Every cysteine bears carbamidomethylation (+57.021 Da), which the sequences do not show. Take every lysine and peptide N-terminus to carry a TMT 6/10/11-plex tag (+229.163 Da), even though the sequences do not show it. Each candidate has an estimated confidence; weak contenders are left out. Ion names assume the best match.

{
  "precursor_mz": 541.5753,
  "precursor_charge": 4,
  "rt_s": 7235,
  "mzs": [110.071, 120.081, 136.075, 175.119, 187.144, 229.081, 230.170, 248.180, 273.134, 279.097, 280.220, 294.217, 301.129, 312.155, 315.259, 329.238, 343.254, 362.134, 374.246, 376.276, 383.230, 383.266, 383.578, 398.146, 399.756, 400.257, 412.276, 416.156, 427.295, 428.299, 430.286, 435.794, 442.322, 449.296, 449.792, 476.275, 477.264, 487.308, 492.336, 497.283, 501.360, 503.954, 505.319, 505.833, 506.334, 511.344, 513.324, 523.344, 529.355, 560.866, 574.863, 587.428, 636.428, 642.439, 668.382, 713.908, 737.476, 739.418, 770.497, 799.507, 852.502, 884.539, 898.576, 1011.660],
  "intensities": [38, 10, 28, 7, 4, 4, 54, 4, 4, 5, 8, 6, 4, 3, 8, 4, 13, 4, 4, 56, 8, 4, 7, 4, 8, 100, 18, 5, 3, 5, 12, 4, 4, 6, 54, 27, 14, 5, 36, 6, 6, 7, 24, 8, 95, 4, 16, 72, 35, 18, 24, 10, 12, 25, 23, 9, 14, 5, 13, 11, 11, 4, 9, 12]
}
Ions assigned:
376.276 y1
523.344 y2
636.428 y3
737.476 y4
852.502 y5
587.428 b1
294.217 b1^2
799.507 b3
400.257 b3^2
898.576 b4
449.792 b4^2
1011.660 b5
506.334 b5^2
574.863 b6^2
383.578 b6^3
713.908 b8^2
476.275 b8^3
273.134 internal HY-28
279.097 internal YD
301.129 internal HY
312.155 internal PDV
416.156 internal HYD
110.071 imm(H)
120.081 imm(F)
136.075 imm(Y)
230.170 whole tag
Possible sequences:
#1 KPDVLHYDTIFK | almost certain, 99%
Mods: only the fixed ones; Chemical formula: C94[13C]12H166N19[15N]3O25; Mass error: +0.6 ppm; Matched intensity: 64%; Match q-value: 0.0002; Protein match: Caspase 4, apoptosis-related cysteine peptidase (CASP4, A0A0B8RT56); Residues: 225-236; Measured neutral mass: 2162.272 Da
Probable co-eluting peptide: ISVLQNAYEK, 3+, precursor 541.66. Ions: b2 430.286, y2 505.319, b3 529.355, b4 642.439, y3 668.382, y4 739.418, b5 770.497, b6 884.539

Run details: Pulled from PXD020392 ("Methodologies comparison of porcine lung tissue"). Material from Sus scrofa domesticus was analysed. Lung proteins extracted by boiling in SDS/NP-40 lysis buffer, BCA and in-gel quantitation, TMT 11-plex labelling, peptide fractionation, Orbitrap LC-MS with MS2, SPS-MS3 or RTS-MS3 acquisition. Sample details: material: lung tissue; tmt mix: control and hydrogen sulfide inhalation lung samples; fraction: fraction 4. Protease: trypsin. The measurements used Orbitrap Fusion Lumos as the mass spectrometer and HCD for fragmentation.